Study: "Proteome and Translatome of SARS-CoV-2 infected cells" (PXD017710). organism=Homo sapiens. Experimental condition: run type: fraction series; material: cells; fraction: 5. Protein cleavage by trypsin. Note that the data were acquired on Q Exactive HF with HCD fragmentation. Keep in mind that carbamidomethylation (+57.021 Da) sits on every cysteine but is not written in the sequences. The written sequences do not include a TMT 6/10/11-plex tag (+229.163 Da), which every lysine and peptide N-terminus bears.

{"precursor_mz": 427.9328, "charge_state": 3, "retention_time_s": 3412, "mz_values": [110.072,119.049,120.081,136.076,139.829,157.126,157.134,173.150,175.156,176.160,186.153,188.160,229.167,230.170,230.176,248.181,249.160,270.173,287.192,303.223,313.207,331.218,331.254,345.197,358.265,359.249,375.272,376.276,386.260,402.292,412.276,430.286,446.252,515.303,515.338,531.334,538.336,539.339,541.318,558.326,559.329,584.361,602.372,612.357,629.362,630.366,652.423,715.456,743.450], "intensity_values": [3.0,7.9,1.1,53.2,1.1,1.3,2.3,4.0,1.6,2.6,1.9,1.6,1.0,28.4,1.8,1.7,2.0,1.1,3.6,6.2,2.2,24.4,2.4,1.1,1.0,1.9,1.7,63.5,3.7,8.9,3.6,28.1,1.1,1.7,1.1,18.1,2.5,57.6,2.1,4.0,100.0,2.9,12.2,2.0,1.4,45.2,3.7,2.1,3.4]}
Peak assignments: 376.276: y1; 539.339: y2; 270.173: y2++; 652.423: y3; 331.218: b1; 430.286: b2; 559.329: b3; 630.366: b4; 743.450: b5; 358.265: y1-H2O; 359.249: y1-NH3; 412.276: b2-H2O; 541.318: b3-H2O; 612.357: b4-H2O; 303.223: a1; 402.292: a2; 531.334: a3; 602.372: a4; 715.456: a5; 136.076: imm. Y; 230.170: tag ion
Call: TVEALYK [secure]
Modified residues: only the fixed ones
Chemical formula: C54[13C]8H102N10[15N]2O16
Calculated monoisotopic mass: 1280.7746 Da
Explained intensity: 88%
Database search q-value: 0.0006
Protein's organism: Homo sapiens
Order taken from the database: none